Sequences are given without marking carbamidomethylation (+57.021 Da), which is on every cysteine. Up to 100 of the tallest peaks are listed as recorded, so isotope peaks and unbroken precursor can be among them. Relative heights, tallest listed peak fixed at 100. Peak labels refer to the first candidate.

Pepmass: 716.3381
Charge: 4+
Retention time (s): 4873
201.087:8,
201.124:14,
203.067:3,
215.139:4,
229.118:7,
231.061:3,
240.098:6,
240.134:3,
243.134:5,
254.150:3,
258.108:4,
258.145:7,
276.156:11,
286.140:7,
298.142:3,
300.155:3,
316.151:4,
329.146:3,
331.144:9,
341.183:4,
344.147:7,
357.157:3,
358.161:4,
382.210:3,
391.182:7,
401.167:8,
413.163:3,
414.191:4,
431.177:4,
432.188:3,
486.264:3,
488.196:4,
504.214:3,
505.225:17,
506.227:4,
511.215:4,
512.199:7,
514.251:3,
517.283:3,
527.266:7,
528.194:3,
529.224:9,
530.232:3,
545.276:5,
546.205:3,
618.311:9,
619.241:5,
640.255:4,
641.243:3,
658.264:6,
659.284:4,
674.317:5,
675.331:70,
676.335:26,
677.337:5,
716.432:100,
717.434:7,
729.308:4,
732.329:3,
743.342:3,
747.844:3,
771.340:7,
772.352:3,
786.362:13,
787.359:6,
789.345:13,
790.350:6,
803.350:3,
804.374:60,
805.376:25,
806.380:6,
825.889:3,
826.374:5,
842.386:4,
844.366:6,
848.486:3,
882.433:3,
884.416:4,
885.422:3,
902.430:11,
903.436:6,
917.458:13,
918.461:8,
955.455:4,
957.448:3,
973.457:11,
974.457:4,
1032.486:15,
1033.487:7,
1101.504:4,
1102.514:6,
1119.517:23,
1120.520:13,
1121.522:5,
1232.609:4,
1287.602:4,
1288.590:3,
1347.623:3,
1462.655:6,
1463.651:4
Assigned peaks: 276.156 (y2+), 391.182 (y3+), 505.225 (y4+), 618.311 (y5+), 675.331 (y6+), 804.374 (y7+), 917.458 (y8+), 1032.486 (y9+), 1119.517 (y10+), 1232.609 (y11+), 1347.623 (y12+), 1462.655 (y13+), 331.144 (b3+), 432.188 (b4+), 545.276 (b5+), 674.317 (b6+), 789.345 (b7+), 902.430 (b8+), 1102.514 (b10+), 258.145 (y2-H2O+), 488.196 (y4-NH3+), 786.362 (y7-H2O+), 1101.504 (y10-H2O+), 527.266 (b5-H2O+), 771.340 (b7-H2O+), 884.416 (b8-H2O+), 955.455 (b9-H2O+), 517.283 (a5+), 201.087 (internal AE), 201.124 (internal LS), 203.067 (internal SD), 215.139 (internal TL), 229.118 (internal DL), 231.061 (internal DD), 240.098 (internal EQ-H2O), 243.134 (internal LE), 258.108 (internal EQ), 286.140 (internal GID), 298.142 (internal DLS-H2O), 300.155 (internal DLA), 316.151 (internal DLS), 329.146 (internal AEQ), 344.147 (internal IDD), 358.161 (internal LED), 401.167 (internal GIDD), 431.177 (internal DDLS), 504.214 (internal CTLE), 506.227 (y4+ iso1), 676.335 (y6+ iso1), 677.337 (y6+ iso2), 772.352 (b7-H2O+ iso1), 787.359 (y7-H2O+ iso1), 790.350 (b7+ iso1), 805.376 (y7+ iso1), 806.380 (y7+ iso2), 885.422 (b8-H2O+ iso1), 903.436 (b8+ iso1), 918.461 (y8+ iso1), 1033.487 (y9+ iso1), 1120.520 (y10+ iso1), 1121.522 (y10+ iso2), 1463.651 (y13+ iso1)
Ranked matches:
1. GICTLEDLAEQGIDDLSDIEGLNDEK (confidence 99%)
Formula: C118H192N30O50S | Calculated monoisotopic mass: 2861.3124 Da | Precursor error: +3.8 ppm | Explained intensity: 70% | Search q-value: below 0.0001 | Organism: Photorhabdus laumondii | Neutral mass: 2861.323 Da

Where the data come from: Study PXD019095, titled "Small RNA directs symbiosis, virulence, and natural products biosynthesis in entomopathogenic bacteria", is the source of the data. Sample from Photorhabdus laumondii. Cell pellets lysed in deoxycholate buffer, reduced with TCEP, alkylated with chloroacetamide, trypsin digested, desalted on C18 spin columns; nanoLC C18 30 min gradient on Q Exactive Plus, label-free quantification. Enzymatic digestion was performed using trypsin.